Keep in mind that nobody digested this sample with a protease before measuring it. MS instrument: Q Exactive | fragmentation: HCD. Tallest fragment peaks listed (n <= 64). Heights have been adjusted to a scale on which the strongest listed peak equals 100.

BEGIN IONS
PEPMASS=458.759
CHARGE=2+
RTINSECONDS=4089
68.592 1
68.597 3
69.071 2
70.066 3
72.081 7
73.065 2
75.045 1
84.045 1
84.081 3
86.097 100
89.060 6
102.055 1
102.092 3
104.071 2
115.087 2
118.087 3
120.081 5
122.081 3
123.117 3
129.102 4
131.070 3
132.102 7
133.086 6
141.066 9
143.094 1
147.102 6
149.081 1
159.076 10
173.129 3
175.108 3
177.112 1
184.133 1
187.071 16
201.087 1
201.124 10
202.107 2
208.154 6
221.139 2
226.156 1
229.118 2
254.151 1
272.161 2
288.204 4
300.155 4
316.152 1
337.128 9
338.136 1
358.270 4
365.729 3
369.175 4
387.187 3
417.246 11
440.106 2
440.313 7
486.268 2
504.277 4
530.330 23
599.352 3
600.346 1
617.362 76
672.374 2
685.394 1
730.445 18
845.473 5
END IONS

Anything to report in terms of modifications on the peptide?
No, there is none to report.

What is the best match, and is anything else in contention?
ADISLERL
Conf.: 99%

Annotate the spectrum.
{"y_1": 132.102, "y_2": 288.204, "y_3": 417.246, "y_4": 530.330, "y_5": 617.362, "y_6": 730.445, "y_6++": 365.729, "y_7": 845.473, "b_2": 187.071, "b_3": 300.155, "b_4": 387.187, "y_5-H2O": 599.352, "b_4-H2O": 369.175, "a_2": 159.076, "a_3": 272.161, "int. IS-CO": 173.129, "int. IS": 201.124, "int. DI": 229.118, "int. DIS": 316.152, "int. SLER": 486.268, "Imm-E-H2O": 84.045, "Imm-L/I": 86.097, "Imm-E": 102.055}

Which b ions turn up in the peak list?
b2, b3 and b4.

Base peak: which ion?
The peak at m/z 86.097 is the ion Imm-L/I, which here means the immonium ion of leucine or isoleucine.

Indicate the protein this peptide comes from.
Gasdermin-E (GSDME, O60443), residues 455 to 462.